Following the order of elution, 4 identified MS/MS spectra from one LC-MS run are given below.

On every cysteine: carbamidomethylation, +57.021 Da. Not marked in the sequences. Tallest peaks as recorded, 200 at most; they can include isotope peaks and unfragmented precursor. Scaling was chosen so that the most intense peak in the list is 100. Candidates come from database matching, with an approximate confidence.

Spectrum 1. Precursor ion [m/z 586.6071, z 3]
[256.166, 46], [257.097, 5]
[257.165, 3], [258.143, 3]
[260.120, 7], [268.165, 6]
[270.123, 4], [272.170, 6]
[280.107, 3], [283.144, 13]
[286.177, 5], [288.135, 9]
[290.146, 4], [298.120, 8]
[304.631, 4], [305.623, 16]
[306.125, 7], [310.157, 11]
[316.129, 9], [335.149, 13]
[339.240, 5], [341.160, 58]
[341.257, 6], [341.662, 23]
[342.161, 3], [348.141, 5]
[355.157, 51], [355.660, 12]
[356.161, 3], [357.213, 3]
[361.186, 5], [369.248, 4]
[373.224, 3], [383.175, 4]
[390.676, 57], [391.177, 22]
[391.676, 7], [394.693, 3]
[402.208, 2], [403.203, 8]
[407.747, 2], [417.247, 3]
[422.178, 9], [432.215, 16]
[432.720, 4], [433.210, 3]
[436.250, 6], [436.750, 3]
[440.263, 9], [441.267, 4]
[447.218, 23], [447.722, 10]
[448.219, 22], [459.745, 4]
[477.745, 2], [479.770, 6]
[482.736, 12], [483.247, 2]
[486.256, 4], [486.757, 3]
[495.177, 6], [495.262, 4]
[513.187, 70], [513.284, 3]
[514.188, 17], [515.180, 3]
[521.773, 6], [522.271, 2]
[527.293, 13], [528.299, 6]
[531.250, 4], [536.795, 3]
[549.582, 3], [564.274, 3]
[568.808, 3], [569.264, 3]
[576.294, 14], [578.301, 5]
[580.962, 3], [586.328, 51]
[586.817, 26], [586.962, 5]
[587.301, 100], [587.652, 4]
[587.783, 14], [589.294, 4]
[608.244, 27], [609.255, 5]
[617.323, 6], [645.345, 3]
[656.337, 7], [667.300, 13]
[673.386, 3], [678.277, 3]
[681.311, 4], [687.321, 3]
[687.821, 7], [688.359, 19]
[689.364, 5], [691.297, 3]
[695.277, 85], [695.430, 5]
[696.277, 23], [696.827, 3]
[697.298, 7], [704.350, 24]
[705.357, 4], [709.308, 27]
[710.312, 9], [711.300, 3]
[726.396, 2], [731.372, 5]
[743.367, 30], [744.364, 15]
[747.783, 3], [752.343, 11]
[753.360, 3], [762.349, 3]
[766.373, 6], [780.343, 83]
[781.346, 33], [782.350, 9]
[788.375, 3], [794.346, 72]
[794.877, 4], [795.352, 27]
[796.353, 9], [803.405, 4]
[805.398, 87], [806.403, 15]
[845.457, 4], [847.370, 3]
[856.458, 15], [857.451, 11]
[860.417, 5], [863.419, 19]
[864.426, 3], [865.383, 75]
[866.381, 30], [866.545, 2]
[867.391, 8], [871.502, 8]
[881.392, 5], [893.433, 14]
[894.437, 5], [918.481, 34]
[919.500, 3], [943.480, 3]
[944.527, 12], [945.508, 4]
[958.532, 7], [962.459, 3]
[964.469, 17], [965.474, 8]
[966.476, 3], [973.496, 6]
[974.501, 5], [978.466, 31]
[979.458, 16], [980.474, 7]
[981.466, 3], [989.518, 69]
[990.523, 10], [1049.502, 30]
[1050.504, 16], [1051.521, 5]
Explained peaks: 256.166 [internal AIA], 257.097 [b5++], 258.143 [internal AVS], 268.165 [internal PVA], 290.146 [y2+], 305.623 [b6++], 306.125 [b6++ isotope], 335.149 [b4-H2O+], 348.141 [y6++], 355.157 [b7++], 355.660 [b7++ isotope], 356.161 [b7++ 2nd isotope], 361.186 [y3+], 390.676 [b8++], 391.177 [b8++ isotope], 391.676 [b8++ 2nd isotope], 447.218 [b9++], 447.722 [b9++ isotope], 482.736 [b10++], 495.177 [b5-H2O+], 513.187 [b5+], 514.188 [b5+ isotope], 608.244 [y5+], 681.311 [a7+], 691.297 [b7-H2O+], 695.277 [y6+], 696.277 [y6+ isotope], 709.308 [b7+], 710.312 [b7+ isotope], 780.343 [b8+], 781.346 [b8+ isotope], 782.350 [b8+ 2nd isotope], 794.346 [y7+], 795.352 [y7+ isotope], 796.353 [y7+ 2nd isotope], 847.370 [y8-H2O+], 865.383 [y8+], 866.381 [y8+ isotope], 867.391 [y8+ 2nd isotope], 893.433 [b9+], 894.437 [b9+ isotope], 964.469 [b10+], 965.474 [b10+ isotope], 966.476 [b10+ 2nd isotope], 978.466 [y9+], 1049.502 [y10+], 1050.504 [y10+ isotope]
Interpretation: HGASCPVAIAVSCSADR, probability 99%

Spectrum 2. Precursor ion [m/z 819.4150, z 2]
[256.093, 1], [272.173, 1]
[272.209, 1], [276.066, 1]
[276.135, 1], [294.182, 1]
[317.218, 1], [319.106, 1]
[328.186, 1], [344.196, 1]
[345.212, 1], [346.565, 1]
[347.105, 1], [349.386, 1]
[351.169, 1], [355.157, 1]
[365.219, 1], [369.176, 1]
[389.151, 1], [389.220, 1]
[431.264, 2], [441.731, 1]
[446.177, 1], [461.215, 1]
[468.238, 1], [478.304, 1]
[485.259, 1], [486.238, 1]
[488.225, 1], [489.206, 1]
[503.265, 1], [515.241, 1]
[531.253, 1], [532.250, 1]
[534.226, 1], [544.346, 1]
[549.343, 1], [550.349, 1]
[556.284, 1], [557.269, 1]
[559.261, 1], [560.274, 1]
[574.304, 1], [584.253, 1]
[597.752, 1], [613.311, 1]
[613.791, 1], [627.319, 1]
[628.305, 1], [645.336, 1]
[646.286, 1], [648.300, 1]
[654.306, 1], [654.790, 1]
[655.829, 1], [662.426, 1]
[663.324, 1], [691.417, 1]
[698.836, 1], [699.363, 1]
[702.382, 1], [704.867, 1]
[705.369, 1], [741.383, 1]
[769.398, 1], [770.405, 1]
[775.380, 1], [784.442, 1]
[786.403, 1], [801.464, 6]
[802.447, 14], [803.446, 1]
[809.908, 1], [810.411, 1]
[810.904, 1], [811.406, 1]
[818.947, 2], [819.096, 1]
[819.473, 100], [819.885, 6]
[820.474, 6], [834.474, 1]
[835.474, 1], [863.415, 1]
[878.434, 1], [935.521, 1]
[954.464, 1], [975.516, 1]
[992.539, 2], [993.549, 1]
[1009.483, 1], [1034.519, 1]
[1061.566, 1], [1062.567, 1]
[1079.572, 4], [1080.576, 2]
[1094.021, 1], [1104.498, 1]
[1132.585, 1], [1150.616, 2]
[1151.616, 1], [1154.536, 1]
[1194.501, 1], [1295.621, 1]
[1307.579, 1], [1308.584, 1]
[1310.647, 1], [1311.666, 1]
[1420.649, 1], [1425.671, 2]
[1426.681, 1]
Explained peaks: 294.182 [y2+], 319.106 [internal CAS], 328.186 [b3+], 347.105 [internal DCA], 365.219 [y3+], 389.151 [internal LDC], 478.304 [y4+], 488.225 [b4+], 549.343 [y5+], 550.349 [y5+ isotope], 559.261 [b5+], 646.286 [b6+], 655.829 [y13++], 662.426 [y6+], 810.411 [p-H2O++], 834.474 [y8+], 835.474 [y8+ isotope], 935.521 [y9+], 975.516 [y10-NH3+], 992.539 [y10+], 993.549 [y10+ isotope], 1061.566 [y11-H2O+], 1062.567 [y11-H2O+ isotope], 1079.572 [y11+], 1080.576 [y11+ isotope], 1132.585 [y12-H2O+], 1150.616 [y12+], 1151.616 [y12+ isotope], 1310.647 [y13+], 1425.671 [y14+], 1426.681 [y14+ isotope]
Interpretation: VLDCASGTGDLALAFK, probability 99%

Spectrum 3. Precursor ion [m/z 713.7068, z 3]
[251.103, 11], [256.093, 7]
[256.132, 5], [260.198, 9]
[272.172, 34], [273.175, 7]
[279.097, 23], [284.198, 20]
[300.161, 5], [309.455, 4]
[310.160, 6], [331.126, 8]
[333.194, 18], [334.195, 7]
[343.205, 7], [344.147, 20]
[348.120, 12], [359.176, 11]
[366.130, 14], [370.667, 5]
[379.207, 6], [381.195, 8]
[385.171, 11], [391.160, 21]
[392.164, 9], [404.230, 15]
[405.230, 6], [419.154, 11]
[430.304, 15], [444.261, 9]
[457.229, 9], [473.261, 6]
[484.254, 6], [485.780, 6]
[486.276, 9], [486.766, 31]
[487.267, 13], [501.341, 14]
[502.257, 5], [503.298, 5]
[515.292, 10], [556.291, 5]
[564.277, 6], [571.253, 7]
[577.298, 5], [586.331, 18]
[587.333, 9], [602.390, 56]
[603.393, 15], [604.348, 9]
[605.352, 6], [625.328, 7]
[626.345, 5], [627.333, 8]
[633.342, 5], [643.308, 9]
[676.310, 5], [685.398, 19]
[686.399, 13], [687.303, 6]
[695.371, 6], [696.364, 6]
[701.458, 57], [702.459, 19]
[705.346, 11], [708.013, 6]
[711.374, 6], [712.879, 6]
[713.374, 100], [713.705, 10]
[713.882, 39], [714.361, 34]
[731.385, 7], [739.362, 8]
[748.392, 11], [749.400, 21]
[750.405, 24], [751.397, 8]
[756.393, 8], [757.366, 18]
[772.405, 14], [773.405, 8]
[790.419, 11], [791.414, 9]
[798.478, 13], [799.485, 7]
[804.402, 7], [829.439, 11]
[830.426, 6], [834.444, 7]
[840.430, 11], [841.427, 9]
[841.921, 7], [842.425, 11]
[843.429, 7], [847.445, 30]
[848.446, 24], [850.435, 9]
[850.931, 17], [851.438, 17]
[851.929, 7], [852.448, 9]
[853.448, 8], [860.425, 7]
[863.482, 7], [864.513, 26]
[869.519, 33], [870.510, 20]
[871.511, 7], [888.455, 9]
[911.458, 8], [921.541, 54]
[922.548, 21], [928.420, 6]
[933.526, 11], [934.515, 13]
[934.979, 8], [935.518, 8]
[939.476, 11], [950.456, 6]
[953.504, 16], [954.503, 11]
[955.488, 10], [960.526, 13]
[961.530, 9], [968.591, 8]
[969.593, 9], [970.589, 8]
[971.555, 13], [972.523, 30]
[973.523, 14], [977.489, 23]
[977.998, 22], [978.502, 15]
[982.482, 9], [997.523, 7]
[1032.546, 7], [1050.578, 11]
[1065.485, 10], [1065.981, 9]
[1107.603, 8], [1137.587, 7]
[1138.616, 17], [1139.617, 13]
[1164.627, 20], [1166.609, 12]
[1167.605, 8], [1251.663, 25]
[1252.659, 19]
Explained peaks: 260.198 [y2+], 284.198 [b3+], 331.126 [internal SGGE], 430.304 [y4+], 501.341 [y5+], 602.390 [y6+], 603.393 [y6+ isotope], 701.458 [y7+], 702.459 [y7+ isotope], 713.705 [p+++], 757.366 [b8-H2O+], 864.513 [y8+], 888.455 [b9+], 921.541 [y9+], 922.548 [y9+ isotope], 1050.578 [y10+], 1107.603 [y11+], 1164.627 [y12+], 1251.663 [y13+], 1252.659 [y13+ isotope]
Interpretation: VLAMDGTSISGGEGYVTAGLLK, probability 99%
Probable co-eluting peptide: VEDLVALVAATPAR, 2+, precursor 712.91. Ions: 344.147 [b3+], 444.261 [y4+], 457.229 [b4+], 515.292 [y5+], 586.331 [y6+], 627.333 [b6+], 685.398 [y7+], 869.519 [y9+], 968.591 [y10+]

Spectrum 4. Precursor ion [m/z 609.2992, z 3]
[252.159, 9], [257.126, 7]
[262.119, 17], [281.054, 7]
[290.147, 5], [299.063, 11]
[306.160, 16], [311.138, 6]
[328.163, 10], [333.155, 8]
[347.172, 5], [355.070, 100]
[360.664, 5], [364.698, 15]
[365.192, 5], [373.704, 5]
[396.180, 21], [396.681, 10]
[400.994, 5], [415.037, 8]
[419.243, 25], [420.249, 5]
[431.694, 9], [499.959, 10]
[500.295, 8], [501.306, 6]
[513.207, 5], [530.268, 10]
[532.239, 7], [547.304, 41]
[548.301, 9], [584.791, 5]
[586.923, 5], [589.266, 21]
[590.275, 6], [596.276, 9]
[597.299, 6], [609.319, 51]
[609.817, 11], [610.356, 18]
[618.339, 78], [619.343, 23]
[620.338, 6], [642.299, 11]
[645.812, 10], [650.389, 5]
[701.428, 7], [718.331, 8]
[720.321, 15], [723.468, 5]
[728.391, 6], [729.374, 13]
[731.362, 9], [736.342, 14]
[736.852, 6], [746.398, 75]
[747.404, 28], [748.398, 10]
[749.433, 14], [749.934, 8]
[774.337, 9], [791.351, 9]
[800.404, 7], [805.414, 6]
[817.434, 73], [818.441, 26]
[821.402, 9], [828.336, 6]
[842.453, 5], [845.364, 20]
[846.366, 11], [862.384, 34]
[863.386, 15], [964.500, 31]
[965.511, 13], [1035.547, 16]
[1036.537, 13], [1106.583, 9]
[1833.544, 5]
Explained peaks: 257.126 [internal QQ], 262.119 [b2+], 306.160 [y2+], 328.163 [internal AQQ], 333.155 [b3+], 347.172 [internal FAQ], 365.192 [y6-NH3++], 373.704 [y6++], 419.243 [y3+], 420.249 [y3+ isotope], 530.268 [y4-NH3+], 547.304 [y4+], 589.266 [b5+], 590.275 [b5+ isotope], 618.339 [y5+], 619.343 [y5+ isotope], 720.321 [b6+], 729.374 [y6-NH3+], 746.398 [y6+], 747.404 [y6+ isotope], 774.337 [b7-NH3+], 791.351 [b7+], 800.404 [y7-NH3+], 817.434 [y7+], 818.441 [y7+ isotope], 845.364 [b8-NH3+], 846.366 [b8-NH3+ isotope], 862.384 [b8+], 863.386 [b8+ isotope], 964.500 [y8+], 965.511 [y8+ isotope], 1035.547 [y9+], 1106.583 [y10+]
Interpretation: FNAQQMAAFAQAQLMR, probability 99%

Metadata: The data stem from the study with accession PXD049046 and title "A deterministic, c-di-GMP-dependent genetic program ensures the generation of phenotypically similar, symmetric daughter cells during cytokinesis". The biological source of the sample is Myxococcus xanthus. The sample: material: cells; treatment: biotin 100 µM and cephalexin 35 µg/ml; time: 4 h; medium: 1% CTT liquid medium; extract: streptavidin enrichment of biotinylated proteins, on-bead tryptic digest. Proteolysis was carried out with trypsin. Data were collected with HCD fragmentation on Orbitrap Exploris 480.